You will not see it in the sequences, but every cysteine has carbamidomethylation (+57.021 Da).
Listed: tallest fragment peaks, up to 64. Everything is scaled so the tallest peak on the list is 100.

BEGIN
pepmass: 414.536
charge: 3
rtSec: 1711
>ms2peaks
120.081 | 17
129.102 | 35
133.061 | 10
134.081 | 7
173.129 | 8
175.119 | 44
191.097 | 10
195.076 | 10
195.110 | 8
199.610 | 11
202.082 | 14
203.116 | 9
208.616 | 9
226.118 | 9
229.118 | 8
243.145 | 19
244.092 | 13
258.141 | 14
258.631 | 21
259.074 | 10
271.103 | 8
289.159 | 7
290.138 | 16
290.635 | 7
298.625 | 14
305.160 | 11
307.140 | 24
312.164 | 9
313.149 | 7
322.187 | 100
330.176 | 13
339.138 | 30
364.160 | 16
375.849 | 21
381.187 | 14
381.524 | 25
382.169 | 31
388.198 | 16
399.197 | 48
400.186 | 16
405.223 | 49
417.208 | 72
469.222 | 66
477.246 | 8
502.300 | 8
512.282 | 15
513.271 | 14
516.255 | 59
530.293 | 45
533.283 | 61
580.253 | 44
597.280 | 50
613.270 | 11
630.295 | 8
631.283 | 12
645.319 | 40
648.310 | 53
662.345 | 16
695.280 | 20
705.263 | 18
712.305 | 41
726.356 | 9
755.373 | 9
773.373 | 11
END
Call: KNSSLDQM[Oxidation]FR (confidence 99%)
Modifications: oxidation on M8
Molecular formula: C51H84N16O18S
Backbone bonds with an ion: 8 of 9
Protein's organism: Homo sapiens
Precursor neutral mass: 1240.586 Da
Order taken from the database: K1-N2
Matched peaks: 120.081 imm F; 175.119 y1; 202.082 NS internal; 226.118 b2-NH3; 229.118 LD internal; 243.145 b2; 244.092 DQ internal; 305.160 y2-NH3; 312.164 b3-H2O; 313.149 b3-NH3; 322.187 y2; 330.176 b3; 399.197 b4-H2O; 400.186 b4-NH3; 405.223 y3-CH4SO; 417.208 b4; 469.222 y3; 502.300 a5; 512.282 b5-H2O; 513.271 b5-NH3; 530.293 b5; 533.283 y4-CH4SO; 580.253 y4-NH3; 597.280 y4; 645.319 b6; 648.310 y5-CH4SO; 695.280 y5-NH3; 712.305 y5; 755.373 b7-H2O; 773.373 b7

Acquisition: Sample species: Homo sapiens. Enzymatic digestion was performed using trypsin. Ion dissociation was performed by HCD.